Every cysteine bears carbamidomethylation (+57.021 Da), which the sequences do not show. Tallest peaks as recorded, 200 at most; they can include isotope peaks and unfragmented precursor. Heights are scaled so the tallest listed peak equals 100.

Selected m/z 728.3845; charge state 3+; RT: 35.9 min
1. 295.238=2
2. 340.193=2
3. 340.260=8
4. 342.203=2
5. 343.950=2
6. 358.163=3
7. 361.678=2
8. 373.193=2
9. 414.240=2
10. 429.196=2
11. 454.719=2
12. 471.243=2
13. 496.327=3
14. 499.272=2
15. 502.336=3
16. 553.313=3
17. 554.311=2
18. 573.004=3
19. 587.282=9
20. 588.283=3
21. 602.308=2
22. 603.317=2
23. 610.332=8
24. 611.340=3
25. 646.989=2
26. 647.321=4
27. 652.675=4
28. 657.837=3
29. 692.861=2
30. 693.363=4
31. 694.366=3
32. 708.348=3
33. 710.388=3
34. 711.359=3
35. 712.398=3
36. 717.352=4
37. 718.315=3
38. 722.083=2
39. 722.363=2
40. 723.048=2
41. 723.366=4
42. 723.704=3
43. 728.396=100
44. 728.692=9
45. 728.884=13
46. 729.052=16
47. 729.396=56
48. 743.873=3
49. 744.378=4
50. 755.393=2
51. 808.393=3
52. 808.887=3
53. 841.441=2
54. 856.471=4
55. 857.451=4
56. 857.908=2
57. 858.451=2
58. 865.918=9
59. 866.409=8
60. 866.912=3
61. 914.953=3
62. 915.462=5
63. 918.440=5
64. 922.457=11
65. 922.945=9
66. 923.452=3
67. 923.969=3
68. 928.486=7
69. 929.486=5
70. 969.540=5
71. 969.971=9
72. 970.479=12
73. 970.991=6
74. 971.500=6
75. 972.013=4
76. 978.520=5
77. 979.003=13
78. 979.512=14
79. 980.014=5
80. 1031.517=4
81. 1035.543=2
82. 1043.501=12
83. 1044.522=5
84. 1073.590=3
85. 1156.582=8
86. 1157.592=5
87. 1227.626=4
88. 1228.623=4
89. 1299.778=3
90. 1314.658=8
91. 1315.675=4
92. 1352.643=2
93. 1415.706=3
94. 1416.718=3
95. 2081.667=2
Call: LLILDEATSALDSESEHLVK
ID confidence: firm, 99%
Monoisotopic mass: 2182.1369 Da
Error: -2.4 ppm
Explained intensity: 31%
Bond coverage: 15 of 19
Source protein: Efflux ABC transporter, permease/ATP-binding protein (MXAN_5167, Q1D203)
Measured neutral mass: 2182.132 Da
Fragment ions:
979.512: y18++ isotope
979.003: y18++
1043.501: y9
970.479: y18-NH3++
922.457: y17++
865.918: y16++
969.971: y18-H2O++
1156.582: y10
1314.658: y12
340.260: b3
928.486: y8
980.014: y18++ 2nd isotope
1157.592: y10 isotope
929.486: y8 isotope
744.378: y14++ isotope
1228.623: y11 isotope
1227.626: y11
712.398: y6
1416.718: y13 isotope
743.873: y14++
1415.706: y13
708.348: y13++
358.163: internal LDE
808.887: y15++ isotope
808.393: y15++
496.327: y4
657.837: y12++
429.196: internal LDEA
1035.543: y19++
342.203: internal ILD
841.441: y7
471.243: internal ILDE

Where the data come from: Biological source: Myxococcus xanthus DK 1622. Experimental condition: strain: DK1622 background; material: cells. The protein sample was treated with trypsin for digestion. Fragment spectra were generated by HCD and measured on Orbitrap Exploris 480.